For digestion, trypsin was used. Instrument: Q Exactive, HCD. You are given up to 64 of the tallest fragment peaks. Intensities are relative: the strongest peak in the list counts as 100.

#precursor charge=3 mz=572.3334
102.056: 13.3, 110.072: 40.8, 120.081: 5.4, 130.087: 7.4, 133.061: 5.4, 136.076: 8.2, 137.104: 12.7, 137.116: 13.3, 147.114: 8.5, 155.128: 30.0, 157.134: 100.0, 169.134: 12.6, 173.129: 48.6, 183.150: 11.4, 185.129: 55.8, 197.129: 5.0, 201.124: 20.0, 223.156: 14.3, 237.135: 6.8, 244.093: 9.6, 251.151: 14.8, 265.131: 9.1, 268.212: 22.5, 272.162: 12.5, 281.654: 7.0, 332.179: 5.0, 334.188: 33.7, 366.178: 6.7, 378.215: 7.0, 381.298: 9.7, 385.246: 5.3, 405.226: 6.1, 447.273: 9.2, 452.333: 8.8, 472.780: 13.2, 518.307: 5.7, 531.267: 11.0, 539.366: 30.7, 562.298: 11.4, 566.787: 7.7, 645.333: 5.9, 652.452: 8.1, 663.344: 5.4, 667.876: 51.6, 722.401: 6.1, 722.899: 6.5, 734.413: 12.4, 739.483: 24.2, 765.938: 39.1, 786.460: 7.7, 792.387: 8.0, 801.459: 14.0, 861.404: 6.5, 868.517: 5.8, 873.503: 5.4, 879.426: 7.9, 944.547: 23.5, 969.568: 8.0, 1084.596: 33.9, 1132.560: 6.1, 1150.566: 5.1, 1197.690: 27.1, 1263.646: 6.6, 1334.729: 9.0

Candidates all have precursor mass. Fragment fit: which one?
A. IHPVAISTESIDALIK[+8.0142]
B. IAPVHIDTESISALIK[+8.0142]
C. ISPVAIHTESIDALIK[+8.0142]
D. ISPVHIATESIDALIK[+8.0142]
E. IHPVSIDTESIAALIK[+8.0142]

Candidate B, IAPVHIDTESISALIK[+8.0142].

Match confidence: 99%
Identified fragments:
| m/z | ion |
|---|---|
| 102.056 | Imm-E |
| 110.072 | Imm-H |
| 137.116 | y_1-H2O |
| 155.128 | y_1 |
| 157.134 | a_2 |
| 169.134 | int. PV-CO |
| 173.129 | int. SI-CO |
| 185.129 | b_2 |
| 197.129 | int. PV |
| 201.124 | int. SI |
| 223.156 | int. HI-CO |
| 237.135 | int. VH |
| 251.151 | int. HI |
| 268.212 | y_2 |
| 272.162 | int. ISA |
| 334.188 | int. PVH |
| 366.178 | int. HID |
| 381.298 | y_3 |
| 385.246 | int. ISAL |
| 405.226 | int. APVH |
| 447.273 | int. PVHI |
| 452.333 | y_4 |
| 518.307 | b_5 |
| 539.366 | y_5 |
| 562.298 | int. PVHID |
| 652.452 | y_6 |
| 663.344 | int. PVHIDT |
| 667.876 | y_12^2 |
| 739.483 | y_7 |
| 765.938 | y_14^2 |
| 801.459 | y_15^2 |
| 868.517 | y_8 |
| 969.568 | y_9 |
| 1084.596 | y_10 |
| 1197.690 | y_11 |
| 1263.646 | b_12 |
| 1334.729 | y_12 |